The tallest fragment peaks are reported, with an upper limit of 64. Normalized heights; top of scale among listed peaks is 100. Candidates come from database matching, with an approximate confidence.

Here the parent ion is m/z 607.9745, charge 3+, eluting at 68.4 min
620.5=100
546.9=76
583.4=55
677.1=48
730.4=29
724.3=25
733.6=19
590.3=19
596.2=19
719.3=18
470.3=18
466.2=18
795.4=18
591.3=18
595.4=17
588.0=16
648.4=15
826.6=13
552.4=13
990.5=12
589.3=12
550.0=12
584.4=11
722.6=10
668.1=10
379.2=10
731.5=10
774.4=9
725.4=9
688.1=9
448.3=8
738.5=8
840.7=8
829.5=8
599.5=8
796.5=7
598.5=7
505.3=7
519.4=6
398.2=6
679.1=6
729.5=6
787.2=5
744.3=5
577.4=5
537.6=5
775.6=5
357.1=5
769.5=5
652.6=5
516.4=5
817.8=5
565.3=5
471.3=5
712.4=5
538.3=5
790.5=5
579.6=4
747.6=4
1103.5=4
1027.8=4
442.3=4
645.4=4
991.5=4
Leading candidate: GLDALIM[Oxidation]PSIAEESFGR
Chance of being right: 99%
Mods: oxidation on M7 | Molecular formula: C79H128N20O27S | Calculated monoisotopic mass: 1820.8979 Da | Measured neutral mass: 1820.902 Da | Order taken from the database: G1-L2, D3-A4, P8-I10, F15-R17
Explained peaks:
* 620.5 = y11^2+
* 546.9 = y10^2+
* 583.4 = b6
* 677.1 = y12^2+
* 730.4 = b7
* 724.3 = y6
* 733.6 = y13^2+
* 470.3 = b5
* 466.2 = y4
* 795.4 = y7
* 595.4 = y5
* 826.6 = y15^2+
* 550.0 = b11^2+
* 584.4 = b6 M+1
* 722.6 = b14^2+
* 379.2 = y3
* 731.5 = b7 M+1
* 725.4 = y6 M+1
* 796.5 = y7 M+1
* 505.3 = b10-H2O^2+
* 398.2 = y7^2+
* 577.4 = y5-H2O
* 357.1 = b4
* 565.3 = b6-H2O
* 471.3 = b5 M+1
* 712.4 = b7-H2O
* 442.3 = a5

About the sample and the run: Cleaved with trypsin. For these measurements the instrument was LTQ Orbitrap Velos and fragmentation was done by CID. Low-resolution MS/MS; allow 0.5 m/z on fragment masses.